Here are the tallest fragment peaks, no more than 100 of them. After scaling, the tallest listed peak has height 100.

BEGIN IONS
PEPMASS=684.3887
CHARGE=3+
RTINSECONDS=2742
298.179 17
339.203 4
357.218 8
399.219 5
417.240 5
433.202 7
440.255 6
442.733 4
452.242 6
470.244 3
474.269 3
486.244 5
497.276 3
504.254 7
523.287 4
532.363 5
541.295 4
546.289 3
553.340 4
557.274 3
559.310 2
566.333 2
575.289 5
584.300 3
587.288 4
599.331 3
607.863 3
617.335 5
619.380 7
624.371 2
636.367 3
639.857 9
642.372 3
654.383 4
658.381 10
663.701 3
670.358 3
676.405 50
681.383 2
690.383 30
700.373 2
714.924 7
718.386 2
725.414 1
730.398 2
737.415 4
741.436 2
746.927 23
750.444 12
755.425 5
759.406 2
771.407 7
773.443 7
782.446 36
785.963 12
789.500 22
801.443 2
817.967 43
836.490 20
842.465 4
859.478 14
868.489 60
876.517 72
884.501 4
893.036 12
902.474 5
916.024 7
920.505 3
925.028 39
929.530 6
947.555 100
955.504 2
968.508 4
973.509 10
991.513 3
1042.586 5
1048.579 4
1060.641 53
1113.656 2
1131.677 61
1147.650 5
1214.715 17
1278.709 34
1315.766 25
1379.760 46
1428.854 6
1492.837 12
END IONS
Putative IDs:
  TTLTAALTM[+15.9949]ALASIGSSVAKK, probability 99%
Modified residues: oxidation on M9
Calculated mass: 2050.1344 Da
Mass error: +4.8 ppm
Observed mass: 2050.144 Da
Order taken from the database: S13-I14, S16-K21
Fragment annotation: 619.38 -> y(6)+ | 676.41 -> y(7)+ | 876.52 -> y(9)+ | 947.56 -> y(10)+ | 1060.64 -> y(11)+ | 1131.68 -> y(12)+ | 1278.71 -> y(13)+ | 639.86 -> y(13)++ | 1379.76 -> y(14)+ | 690.38 -> y(14)++ | 1492.84 -> y(15)+ | 746.93 -> y(15)++ | 782.45 -> y(16)++ | 817.97 -> y(17)++ | 868.49 -> y(18)++ | 925.03 -> y(19)++ | 417.24 -> b(4)+ | 559.31 -> b(6)+ | 773.44 -> b(8)+ | 991.51 -> b(10)+ | 1214.72 -> y(13)-CH4SO+ | 607.86 -> y(13)-CH4SO++ | 1315.77 -> y(14)-CH4SO+ | 658.38 -> y(14)-CH4SO++ | 681.38 -> y(14)-H2O++ | 1428.85 -> y(15)-CH4SO+ | 714.92 -> y(15)-CH4SO++ | 750.44 -> y(16)-CH4SO++ | 785.96 -> y(17)-CH4SO++ | 836.49 -> y(18)-CH4SO++ | 893.04 -> y(19)-CH4SO++ | 916.02 -> y(19)-H2O++ | 298.18 -> b(3)-H2O+ | 541.30 -> b(6)-H2O+ | 654.38 -> b(7)-H2O+ | 755.43 -> b(8)-H2O+ | 902.47 -> b(9)-H2O+ | 973.51 -> b(10)-H2O+

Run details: Species of origin: Arabidopsis thaliana. Sample details: material: rosette leaf, StrepTactin affinity eluate. Proteolysis: trypsin. The spectra were recorded on Q Exactive.